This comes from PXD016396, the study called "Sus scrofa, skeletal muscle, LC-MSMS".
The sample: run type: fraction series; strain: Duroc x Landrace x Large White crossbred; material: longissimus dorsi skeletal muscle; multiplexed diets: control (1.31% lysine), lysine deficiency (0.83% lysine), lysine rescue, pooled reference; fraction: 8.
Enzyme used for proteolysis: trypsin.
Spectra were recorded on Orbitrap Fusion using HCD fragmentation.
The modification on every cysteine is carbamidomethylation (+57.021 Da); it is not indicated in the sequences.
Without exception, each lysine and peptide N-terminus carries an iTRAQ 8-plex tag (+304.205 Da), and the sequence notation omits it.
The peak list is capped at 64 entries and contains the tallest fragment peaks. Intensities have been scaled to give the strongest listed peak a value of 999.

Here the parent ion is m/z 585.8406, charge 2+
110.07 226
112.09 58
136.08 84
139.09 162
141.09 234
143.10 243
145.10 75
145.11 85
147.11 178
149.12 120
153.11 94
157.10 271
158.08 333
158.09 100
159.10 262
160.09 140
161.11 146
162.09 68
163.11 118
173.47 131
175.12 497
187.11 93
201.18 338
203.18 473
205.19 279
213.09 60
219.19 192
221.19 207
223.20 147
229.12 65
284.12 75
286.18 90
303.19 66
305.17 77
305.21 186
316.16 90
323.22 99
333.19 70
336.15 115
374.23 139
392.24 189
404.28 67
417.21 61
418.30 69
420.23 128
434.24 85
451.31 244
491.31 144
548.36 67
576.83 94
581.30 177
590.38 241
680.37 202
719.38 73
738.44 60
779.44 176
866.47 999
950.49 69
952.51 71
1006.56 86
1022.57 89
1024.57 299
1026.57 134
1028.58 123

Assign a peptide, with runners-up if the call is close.
SVVFTSAR - secure

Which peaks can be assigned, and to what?
R-NH3 immonium (112.09) | y1-NH3 (158.09) | y1 (175.12) | y3-NH3 (316.16) | y3 (333.19) | internal FTS (336.15) | b1 (392.24) | y4-NH3 (417.21) | y4 (434.24) | b2 (491.31) | p-H2O 2+ (576.83) | y5 (581.30) | b3 (590.38) | y6 (680.37) | y7 (779.44)